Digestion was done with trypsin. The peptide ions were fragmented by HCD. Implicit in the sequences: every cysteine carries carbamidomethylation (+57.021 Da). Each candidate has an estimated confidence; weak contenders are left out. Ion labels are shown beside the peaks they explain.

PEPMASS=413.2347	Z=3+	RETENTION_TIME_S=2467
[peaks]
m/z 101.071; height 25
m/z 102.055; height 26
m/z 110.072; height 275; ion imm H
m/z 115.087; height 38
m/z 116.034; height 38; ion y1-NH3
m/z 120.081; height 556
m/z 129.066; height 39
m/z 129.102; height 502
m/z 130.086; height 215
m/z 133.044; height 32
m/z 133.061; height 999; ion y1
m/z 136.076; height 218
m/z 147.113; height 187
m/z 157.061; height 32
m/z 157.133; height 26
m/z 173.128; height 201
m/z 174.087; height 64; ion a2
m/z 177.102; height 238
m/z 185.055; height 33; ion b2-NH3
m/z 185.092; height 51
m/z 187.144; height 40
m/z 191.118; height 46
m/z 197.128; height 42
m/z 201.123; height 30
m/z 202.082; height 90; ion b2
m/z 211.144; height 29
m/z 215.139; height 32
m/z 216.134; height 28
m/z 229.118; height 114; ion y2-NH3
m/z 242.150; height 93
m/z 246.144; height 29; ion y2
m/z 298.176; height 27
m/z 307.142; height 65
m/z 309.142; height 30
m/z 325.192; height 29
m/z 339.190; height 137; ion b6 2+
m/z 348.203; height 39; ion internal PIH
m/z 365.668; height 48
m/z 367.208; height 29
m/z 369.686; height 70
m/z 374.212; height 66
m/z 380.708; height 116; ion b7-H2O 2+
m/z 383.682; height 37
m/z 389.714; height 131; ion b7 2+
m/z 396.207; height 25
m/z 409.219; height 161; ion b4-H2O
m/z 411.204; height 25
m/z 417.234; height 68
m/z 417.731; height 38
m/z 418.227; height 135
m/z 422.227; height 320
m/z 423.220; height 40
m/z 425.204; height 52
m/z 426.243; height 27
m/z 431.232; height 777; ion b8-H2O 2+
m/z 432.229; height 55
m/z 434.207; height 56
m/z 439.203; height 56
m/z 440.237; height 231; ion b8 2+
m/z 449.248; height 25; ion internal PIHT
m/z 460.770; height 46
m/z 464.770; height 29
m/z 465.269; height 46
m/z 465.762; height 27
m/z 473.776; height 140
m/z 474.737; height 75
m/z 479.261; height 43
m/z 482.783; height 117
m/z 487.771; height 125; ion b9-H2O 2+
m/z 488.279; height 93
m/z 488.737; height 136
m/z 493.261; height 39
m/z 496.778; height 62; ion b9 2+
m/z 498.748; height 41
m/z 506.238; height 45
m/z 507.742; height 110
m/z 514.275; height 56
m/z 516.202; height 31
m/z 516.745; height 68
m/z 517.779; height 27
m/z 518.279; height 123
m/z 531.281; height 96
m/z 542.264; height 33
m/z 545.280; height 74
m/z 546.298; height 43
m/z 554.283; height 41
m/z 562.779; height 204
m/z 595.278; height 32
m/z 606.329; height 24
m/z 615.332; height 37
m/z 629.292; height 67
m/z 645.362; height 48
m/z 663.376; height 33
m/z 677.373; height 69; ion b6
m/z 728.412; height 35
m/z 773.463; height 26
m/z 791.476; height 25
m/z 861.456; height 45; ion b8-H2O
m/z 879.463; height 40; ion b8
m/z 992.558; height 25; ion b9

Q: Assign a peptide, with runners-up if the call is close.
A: NSKPIHTTILN
Estimated confidence: very high, 99%

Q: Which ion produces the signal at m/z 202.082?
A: The peak at m/z 202.082 is the ion b2, which here means the first 2 residues (NS), charge 1+.

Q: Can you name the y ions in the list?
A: y1 and y2.

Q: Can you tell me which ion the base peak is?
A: The ion y1 gives the peak at m/z 133.061; it corresponds to the last residue (N), charge 1+.

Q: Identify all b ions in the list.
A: b2, b6, b7, b8 and b9.